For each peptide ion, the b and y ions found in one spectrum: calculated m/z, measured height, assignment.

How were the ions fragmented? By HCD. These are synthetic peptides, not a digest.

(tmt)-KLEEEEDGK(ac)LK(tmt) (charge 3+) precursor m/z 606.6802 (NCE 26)
(330.236 8) y3++
(358.747 5) y4++
(365.221 3) b4++
(376.276 93) y1+
(429.742 7) b5++
(471.349 18) b2+
(489.360 100) y2+
(494.263 5) b6++
(580.288 2) b8++
(600.392 23) b3+
(659.465 9) y3+
(665.340 16) b9++
(716.487 19) y4+
(721.882 2) b10++
(729.434 13) b4+
(831.514 20) y5+
(858.477 12) b5+
(960.556 5) y6+
(987.520 8) b6+
(1102.547 8) b7+
(1159.568 6) b8+

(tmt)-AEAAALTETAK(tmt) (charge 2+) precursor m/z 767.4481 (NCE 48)
(301.207 68) b1+
(376.276 32) y1+
(430.250 100) b2+
(447.313 15) y2+
(501.287 72) b3+
(548.361 11) y3+
(572.324 76) b4+
(643.361 45) b5+
(677.403 4) y4+
(756.445 11) b6+
(778.451 4) y5+
(857.493 3) b7+
(891.535 2) y6+
(962.572 1) y7+
(986.536 2) b8+

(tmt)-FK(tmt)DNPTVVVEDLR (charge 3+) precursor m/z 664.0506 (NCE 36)
(175.119 13) y1+
(288.203 100) y2+
(367.752 2) b2++
(377.239 2) b1+
(403.230 4) y3+
(425.265 62) b3++
(482.287 23) b4++
(530.813 7) b5++
(532.273 2) y4+
(581.337 33) b6++
(630.871 40) b7++
(680.405 37) b8++
(729.940 9) b9++
(730.409 10) y6+
(794.461 4) b10++
(807.457 4) y12++
(829.478 6) y7+
(849.523 5) b3+
(851.974 42) b11++
(908.516 5) b12++
(930.525 4) y8+
(963.566 6) b4+
(1027.578 13) y9+
(1141.621 12) y10+
(1161.667 1) b6+
(1256.648 2) y11+
(1260.735 2) b7+

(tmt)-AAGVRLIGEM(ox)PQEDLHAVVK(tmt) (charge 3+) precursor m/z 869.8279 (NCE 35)
(301.207 8) b1+
(342.721 5) b5++
(372.244 5) b2+
(376.276 64) y1+
(391.758 34) y5++
(399.263 2) b6++
(429.266 2) b3+
(448.300 8) y6++
(455.805 2) b7++
(475.344 61) y2+
(484.316 2) b8++
(528.334 5) b4+
(548.837 20) b9++
(570.335 3) y8++
(574.413 67) y3+
(622.355 7) b10++
(645.450 100) y4+
(670.882 3) b11++
(682.890 13) y10++
(684.435 3) b5+
(734.911 5) b12++
(782.509 36) y5+
(799.432 7) b13++
(856.946 36) b14++
(895.593 23) y6+
(910.604 5) b7+
(913.488 16) b15++
(967.625 2) b8+
(982.017 18) b16++
(1010.620 10) y7+
(1017.536 10) b17++
(1067.070 5) b18++
(1096.668 18) b9+
(1116.604 3) b19++
(1139.662 7) y8+
(1243.703 3) b10+
(1364.774 8) y10+
(1712.884 5) b14+
(1825.968 2) b15+